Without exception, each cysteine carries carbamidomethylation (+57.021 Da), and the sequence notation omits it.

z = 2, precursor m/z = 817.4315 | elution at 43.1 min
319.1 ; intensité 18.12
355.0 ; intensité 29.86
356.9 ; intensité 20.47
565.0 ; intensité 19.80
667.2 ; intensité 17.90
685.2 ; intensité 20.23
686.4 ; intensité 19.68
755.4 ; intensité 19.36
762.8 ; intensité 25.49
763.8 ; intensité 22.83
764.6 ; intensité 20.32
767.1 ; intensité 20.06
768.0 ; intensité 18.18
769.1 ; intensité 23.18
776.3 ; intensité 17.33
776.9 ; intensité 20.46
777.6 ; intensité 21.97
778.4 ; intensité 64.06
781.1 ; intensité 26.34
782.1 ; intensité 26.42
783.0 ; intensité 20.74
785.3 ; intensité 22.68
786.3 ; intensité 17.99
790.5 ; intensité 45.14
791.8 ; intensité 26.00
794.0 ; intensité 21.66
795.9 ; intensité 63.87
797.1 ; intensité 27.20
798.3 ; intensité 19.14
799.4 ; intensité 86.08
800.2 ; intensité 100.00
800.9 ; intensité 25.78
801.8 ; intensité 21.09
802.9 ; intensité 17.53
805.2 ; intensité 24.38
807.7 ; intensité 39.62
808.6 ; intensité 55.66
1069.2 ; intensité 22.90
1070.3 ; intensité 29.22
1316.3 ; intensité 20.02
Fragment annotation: 319.1 [y3], 808.6 [parent-H2O++]
Putative peptide: RLLLNESNEFVGDK 60%
Precursor neutral mass: 1632.848 Da

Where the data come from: Enzymatic digestion was performed using trypsin. The fragments were produced by CID. Fragments were measured at unit resolution, so match them within 0.5 m/z.